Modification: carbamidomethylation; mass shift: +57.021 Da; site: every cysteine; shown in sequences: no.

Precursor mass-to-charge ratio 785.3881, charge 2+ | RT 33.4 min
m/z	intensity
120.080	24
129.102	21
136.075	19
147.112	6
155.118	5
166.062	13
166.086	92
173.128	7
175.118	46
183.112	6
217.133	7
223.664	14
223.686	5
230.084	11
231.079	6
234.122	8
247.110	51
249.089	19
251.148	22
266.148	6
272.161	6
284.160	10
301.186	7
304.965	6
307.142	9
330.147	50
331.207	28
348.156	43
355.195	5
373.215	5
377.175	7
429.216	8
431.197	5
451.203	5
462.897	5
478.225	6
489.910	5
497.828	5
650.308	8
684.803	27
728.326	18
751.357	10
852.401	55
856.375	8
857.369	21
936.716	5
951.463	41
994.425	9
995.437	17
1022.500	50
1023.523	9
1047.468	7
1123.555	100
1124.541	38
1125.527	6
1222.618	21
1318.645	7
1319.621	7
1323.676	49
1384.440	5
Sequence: VM[+15.9949]TVTAVTTTATSDR
How sure: 0.99
Molecular formula: C63H112N18O26S
Explained intensity: 53%
Bonds covered: 11 of 14
From protein: Hepatoma-derived growth factor-related protein 2 (Hdgfl2, Q3UMU9)
Position in protein: 125-139
Organism: Mus musculus
Measured neutral mass: 1568.762 Da
Stretches of unproven order: V1-M2, T10-A11, S13-D14
Explained peaks: 175.118 [y1], 377.175 [y3], 478.225 [y4], 650.308 [y6], 751.357 [y7], 852.401 [y8], 951.463 [y9], 1022.500 [y10], 1123.555 [y11], 1222.618 [y12], 1323.676 [y13], 247.110 [b2], 348.156 [b3], 183.112 [b2-CH4SO], 284.160 [b3-CH4SO], 330.147 [b3-H2O], 429.216 [b4-H2O], 231.079 [int(M[+15.9949]T-H2O)], 249.089 [int(M[+15.9949]T)], 272.161 [int(VTA)]

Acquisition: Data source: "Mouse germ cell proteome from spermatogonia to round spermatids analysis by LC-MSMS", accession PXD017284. The biological source of the sample is Mus musculus. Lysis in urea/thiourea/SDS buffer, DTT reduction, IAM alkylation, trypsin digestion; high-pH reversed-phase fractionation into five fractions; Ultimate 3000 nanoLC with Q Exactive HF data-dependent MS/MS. Proteolytic enzyme: trypsin. These are HCD spectra acquired on Q Exactive HF.